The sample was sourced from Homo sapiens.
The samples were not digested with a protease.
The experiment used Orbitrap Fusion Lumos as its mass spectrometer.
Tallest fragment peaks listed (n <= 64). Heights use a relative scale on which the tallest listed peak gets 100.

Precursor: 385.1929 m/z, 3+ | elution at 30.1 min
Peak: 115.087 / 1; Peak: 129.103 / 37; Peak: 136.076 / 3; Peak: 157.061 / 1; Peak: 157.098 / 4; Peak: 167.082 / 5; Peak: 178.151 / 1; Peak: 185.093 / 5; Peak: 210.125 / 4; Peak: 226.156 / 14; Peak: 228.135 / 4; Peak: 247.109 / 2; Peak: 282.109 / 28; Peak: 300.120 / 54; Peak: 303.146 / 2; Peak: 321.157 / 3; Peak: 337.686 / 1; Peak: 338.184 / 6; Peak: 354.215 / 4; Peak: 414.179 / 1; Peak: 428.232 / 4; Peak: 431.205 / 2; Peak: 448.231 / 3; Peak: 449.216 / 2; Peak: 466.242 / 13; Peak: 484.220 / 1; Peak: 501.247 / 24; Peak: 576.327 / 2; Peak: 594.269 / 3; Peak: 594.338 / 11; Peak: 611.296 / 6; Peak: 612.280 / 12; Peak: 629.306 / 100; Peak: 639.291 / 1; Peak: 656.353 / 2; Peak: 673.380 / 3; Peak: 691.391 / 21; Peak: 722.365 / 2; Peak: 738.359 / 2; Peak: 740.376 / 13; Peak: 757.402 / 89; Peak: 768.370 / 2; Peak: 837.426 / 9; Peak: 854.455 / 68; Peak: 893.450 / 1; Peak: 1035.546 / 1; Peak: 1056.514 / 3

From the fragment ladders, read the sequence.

Charge 3+ and m/z 385.1929 put the neutral mass of the precursor at 1152.557 Da.

The y series is read from the C-terminus and starts from water plus a proton (19.018):
y2 338.184: +319.166 = a gap that could be R + Y
y3 501.247: +163.063 = Y
y4 629.306: +128.059 = Q
y5 757.402: +128.096 = K
y6 854.455: +97.053 = P
y8 1056.514: +202.059 = a gap that could be A + M, or C + V, or D + S
What remains between the final y ion and the whole peptide (MH+)? 97.05 = P

In the b series, reading runs from the N-terminus and begins at a proton (1.007):
b2 185.093: +184.086 = a gap that could be P + S
b3 300.120: +115.027 = D

Given the precursor mass, the b ion at 185.093 and the y ion at 1056.514 break bonds that are 87.04 apart: S

Together the steps give PSDPKQY(319.166 Da), with each open stretch written as its mass.

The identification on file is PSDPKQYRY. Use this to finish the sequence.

RY weighs 319.164, for the gap of 319.166.
Its calculated mass is 1152.556 Da, and the precursor gives 1152.557.

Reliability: secure, 99%
Peak identities: 136.076 = immonium Y, 157.098 = a2, 167.082 = b2-H2O, 185.093 = b2, 226.156 = int. PK, 282.109 = b3-H2O, 300.120 = b3, 321.157 = y2-NH3, 338.184 = y2, 354.215 = int. PKQ, 448.231 = int. QYR, 484.220 = y3-NH3, 501.247 = y3, 576.327 = int. KQYR, 611.296 = y4-H2O, 612.280 = y4-NH3, 629.306 = y4, 673.380 = int. PKQYR, 740.376 = y5-NH3, 757.402 = y5, 837.426 = y6-NH3, 854.455 = y6, 1056.514 = y8